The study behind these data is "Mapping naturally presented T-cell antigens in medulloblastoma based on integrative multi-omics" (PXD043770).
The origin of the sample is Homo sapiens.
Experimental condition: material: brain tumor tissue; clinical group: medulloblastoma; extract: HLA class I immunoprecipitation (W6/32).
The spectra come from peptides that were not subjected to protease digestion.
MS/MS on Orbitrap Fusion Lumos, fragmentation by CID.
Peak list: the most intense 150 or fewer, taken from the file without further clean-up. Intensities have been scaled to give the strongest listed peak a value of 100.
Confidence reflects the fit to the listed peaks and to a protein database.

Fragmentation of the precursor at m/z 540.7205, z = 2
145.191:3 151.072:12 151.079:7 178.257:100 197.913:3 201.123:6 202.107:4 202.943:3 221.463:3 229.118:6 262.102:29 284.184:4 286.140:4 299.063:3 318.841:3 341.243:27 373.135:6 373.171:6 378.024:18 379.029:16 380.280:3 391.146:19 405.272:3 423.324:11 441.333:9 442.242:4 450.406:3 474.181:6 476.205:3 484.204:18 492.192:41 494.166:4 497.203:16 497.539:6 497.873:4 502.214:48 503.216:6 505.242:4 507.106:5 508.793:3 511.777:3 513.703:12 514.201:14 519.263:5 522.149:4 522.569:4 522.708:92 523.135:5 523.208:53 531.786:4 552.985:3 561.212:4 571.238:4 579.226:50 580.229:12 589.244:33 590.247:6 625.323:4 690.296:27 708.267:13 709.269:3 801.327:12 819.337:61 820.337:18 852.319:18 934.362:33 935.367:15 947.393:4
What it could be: {"DIGSESTEDQ": "99%"}
Mods: none
Molecular formula: C41H65N11O23
Theoretical neutral mass: 1079.4255 Da
Precursor error: +0.9 ppm
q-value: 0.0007
Protein match: Alpha-S1-casein (CSN1S1, P02662)
Species: Bos taurus
Matched peaks:
262.10: y2
391.15: y3
492.19: y4
579.23: y5
708.27: y6
852.32: y8
229.12: b2
286.14: b3
373.17: b4
502.21: b5
589.24: b6
690.30: b7
819.34: b8
934.36: b9
373.14: y3-H2O
474.18: y4-H2O
561.21: y5-H2O
947.39: y9-H2O
484.20: b5-H2O
571.24: b6-H2O
801.33: b8-H2O
201.12: a2
503.22: b5 13C
580.23: y5 13C
590.25: b6 13C
709.27: y6 13C
820.34: b8 13C
935.37: b9 13C